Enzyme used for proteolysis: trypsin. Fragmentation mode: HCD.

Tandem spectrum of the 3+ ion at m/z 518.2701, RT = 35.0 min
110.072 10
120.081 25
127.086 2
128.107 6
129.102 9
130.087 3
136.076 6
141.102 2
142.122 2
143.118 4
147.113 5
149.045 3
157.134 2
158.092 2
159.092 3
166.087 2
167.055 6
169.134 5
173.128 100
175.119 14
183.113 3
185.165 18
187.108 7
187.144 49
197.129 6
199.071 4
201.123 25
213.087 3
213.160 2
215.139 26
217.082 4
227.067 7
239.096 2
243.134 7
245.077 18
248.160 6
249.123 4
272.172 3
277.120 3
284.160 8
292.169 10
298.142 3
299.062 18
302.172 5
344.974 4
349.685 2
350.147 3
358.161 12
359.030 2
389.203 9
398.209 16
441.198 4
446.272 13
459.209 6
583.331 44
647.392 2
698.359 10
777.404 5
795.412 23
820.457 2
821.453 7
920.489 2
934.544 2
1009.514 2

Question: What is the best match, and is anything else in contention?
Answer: SLTLEDVPN(deam)HGTIR
Certainty: confident
Competing matches: -

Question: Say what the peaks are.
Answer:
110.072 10 Imm-H
120.081 25 ?
127.086 2 ?
128.107 6 ?
129.102 9 ?
130.087 3 ?
136.076 6 ?
141.102 2 ?
142.122 2 ?
143.118 4 ?
147.113 5 ?
149.045 3 ?
157.134 2 ?
158.092 2 y1-NH3
159.092 3 ?
166.087 2 ?
167.055 6 ?
169.134 5 int VP-CO
173.128 100 a2
175.119 14 y1
183.113 3 b2-H2O
185.165 18 ?
187.108 7 ?
187.144 49 int LT-CO
197.129 6 int VP
199.071 4 ?
201.123 25 b2
213.087 3 int PN(deam)
213.160 2 ?
215.139 26 int LT
217.082 4 int ED-CO
227.067 7 int ED-H2O
239.096 2 ?
243.134 7 int LE
245.077 18 int ED
248.160 6 ?
249.123 4 ?
272.172 3 ?
277.120 3 ?
284.160 8 b3-H2O
292.169 10 y5++
298.142 3 ?
299.062 18 ?
302.172 5 b3
344.974 4 ?
349.685 2 y6++
350.147 3 int PN(deam)H
358.161 12 int LED
359.030 2 ?
389.203 9 y7-H2O++
398.209 16 y7++
441.198 4 int EDVP
446.272 13 y4
459.209 6 int TLED
583.331 44 y5
647.392 2 ?
698.359 10 y6
777.404 5 y7-H2O
795.412 23 y7
820.457 2 ?
821.453 7 ?
920.489 2 ?
934.544 2 ?
1009.514 2 y9

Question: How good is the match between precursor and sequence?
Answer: Against the calculated m/z of 518.2704, the error is -0.5 ppm.

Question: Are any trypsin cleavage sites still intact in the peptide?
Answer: No missed cleavages.

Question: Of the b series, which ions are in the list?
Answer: b2 and b3.

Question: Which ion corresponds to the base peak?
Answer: The peak at m/z 173.128 belongs to a2, i.e. the first 2 residues (SL), charge 1+, minus CO.